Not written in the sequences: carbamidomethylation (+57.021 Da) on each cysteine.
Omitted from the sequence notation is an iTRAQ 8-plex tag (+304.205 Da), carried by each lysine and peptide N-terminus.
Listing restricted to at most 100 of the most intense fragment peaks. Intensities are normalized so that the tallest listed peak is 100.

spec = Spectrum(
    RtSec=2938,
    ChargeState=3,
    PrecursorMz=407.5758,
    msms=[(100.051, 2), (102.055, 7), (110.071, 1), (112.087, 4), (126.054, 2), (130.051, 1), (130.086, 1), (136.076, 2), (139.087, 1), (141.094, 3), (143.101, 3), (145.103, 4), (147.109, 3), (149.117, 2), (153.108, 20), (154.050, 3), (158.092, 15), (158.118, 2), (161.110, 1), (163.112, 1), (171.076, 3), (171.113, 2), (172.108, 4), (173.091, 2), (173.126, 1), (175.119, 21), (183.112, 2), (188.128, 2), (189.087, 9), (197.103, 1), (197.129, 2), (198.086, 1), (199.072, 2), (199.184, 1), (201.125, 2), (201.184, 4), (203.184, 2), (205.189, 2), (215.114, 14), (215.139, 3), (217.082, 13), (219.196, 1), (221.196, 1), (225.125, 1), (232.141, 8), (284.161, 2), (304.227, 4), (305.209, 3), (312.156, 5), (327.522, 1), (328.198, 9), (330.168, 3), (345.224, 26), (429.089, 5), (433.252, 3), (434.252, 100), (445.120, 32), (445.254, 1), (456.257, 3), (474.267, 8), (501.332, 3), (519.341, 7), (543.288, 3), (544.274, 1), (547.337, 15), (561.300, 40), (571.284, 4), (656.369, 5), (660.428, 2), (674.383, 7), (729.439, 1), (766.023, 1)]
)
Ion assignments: 175.12 is y1 | 232.14 is y2 | 345.22 is y3 | 474.27 is y4 | 561.30 is y5 | 674.38 is y6 | 434.25 is b1 | 547.34 is b2 | 660.43 is b3 | 158.09 is y1-NH3 | 215.11 is y2-NH3 | 328.20 is y3-NH3 | 456.26 is y4-H2O | 543.29 is y5-H2O | 544.27 is y5-NH3 | 656.37 is y6-H2O | 729.44 is b4-H2O | 519.34 is a2 | 171.11 is LG internal | 173.13 is LS-CO internal | 183.11 is LS-H2O internal | 189.09 is SE-CO internal | 199.07 is SE-H2O internal | 201.13 is LS internal | 217.08 is SE internal | 312.16 is LSE-H2O internal | 330.17 is LSE internal | 102.06 is imm E | 112.09 is imm R-NH3 | 305.21 is whole tag
Sequences that fit:
1. EILSELGR	99%
PTMs: only the fixed ones | Elemental formula: C46[13C]7H93N14[15N]O17 | Precursor mass error: -1.9 ppm | Explained intensity: 70% | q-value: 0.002 | Protein match: Stalled ribosome sensor GCN1 (Gcn1, F1LRI5) | Protein positions: 28-35 | Measured neutral mass: 1219.706 Da | Stretches of unproven order: none

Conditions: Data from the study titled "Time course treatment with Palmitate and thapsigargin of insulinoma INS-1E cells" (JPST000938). Taxonomy: Rattus rattus. Proteins were subjected to digestion with trypsin. Peptides were fragmented with HCD and the spectra were recorded on LTQ Orbitrap Velos.